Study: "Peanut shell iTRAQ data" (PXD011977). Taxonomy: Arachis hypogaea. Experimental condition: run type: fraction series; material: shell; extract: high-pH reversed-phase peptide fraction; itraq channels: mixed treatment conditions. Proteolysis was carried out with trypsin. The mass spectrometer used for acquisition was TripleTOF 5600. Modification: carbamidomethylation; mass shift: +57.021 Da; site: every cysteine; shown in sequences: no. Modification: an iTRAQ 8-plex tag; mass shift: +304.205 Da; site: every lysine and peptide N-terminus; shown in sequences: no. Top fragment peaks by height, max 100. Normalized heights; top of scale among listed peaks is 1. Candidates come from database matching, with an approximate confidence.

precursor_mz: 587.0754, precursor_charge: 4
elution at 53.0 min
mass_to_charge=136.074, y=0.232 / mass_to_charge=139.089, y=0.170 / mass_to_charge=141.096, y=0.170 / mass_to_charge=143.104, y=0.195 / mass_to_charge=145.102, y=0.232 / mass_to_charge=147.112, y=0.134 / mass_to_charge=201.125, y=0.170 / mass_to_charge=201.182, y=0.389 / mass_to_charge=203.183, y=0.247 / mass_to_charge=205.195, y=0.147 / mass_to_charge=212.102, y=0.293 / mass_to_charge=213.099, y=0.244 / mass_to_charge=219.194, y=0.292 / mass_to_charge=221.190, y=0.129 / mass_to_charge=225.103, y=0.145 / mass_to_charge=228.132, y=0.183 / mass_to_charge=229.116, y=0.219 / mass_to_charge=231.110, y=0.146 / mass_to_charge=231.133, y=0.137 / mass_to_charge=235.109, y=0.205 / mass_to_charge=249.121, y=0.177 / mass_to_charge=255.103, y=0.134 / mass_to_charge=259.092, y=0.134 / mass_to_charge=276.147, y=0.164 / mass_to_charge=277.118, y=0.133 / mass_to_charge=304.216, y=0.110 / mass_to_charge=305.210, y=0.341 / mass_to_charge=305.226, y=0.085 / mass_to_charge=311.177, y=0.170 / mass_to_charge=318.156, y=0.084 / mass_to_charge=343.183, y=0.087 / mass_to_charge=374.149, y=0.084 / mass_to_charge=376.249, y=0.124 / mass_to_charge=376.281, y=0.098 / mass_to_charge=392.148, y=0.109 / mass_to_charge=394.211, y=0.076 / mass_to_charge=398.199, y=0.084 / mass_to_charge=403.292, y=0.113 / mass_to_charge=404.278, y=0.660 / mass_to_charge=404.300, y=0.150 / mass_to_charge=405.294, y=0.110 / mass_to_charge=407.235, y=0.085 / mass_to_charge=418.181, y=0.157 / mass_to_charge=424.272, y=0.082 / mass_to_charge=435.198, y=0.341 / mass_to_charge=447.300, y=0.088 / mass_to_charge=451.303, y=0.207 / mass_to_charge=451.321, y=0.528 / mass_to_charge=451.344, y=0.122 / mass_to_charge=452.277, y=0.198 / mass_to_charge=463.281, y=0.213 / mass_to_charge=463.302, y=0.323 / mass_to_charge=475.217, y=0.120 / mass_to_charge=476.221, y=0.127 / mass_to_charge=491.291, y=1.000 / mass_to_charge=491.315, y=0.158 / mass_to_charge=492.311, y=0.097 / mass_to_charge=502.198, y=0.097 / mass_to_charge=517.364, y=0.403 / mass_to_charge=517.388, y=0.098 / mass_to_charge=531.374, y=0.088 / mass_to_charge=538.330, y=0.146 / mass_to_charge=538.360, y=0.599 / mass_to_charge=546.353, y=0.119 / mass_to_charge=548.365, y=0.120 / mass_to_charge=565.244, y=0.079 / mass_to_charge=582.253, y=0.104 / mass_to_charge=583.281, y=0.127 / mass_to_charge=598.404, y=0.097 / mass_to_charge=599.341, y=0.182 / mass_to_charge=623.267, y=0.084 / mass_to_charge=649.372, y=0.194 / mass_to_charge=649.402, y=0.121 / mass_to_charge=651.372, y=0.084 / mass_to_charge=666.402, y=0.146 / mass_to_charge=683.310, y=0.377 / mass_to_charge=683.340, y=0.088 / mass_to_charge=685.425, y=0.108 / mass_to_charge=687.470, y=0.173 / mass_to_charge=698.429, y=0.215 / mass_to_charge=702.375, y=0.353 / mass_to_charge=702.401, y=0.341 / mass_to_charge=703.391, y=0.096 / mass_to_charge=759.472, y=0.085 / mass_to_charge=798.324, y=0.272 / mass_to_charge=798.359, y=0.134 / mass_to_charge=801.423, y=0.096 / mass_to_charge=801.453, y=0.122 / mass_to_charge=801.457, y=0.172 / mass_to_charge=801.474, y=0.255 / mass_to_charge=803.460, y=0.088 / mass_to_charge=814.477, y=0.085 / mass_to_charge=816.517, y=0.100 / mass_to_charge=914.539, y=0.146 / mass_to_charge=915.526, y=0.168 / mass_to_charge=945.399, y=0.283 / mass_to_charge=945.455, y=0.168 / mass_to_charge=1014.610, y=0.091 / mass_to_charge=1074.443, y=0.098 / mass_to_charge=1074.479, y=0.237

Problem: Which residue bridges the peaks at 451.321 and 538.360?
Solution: The residue mass of serine (S) is 87.032, which matches the gap of 87.039.

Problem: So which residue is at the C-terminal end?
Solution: The residue is lysine (K).

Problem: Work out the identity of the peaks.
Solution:
ion	m/z
y1 +K	451.321
y2 +S	538.360
y3 +Q	666.402
y4^2 +F	407.235
b1 +W	491.291
b3 +PN	702.375
b4 +V	801.457
b5 +I	914.539
y3-17	649.372
a1	463.302
intact tag	305.210

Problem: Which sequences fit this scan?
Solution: WPNVIVQFEDFQSK (confidence 0.99)

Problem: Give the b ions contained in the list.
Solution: b1, b3, b4 and b5.

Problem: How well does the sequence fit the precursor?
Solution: The theoretical value, m/z 587.0742, yields a relative error of +2.0 ppm.

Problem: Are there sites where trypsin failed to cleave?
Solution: The peptide contains none.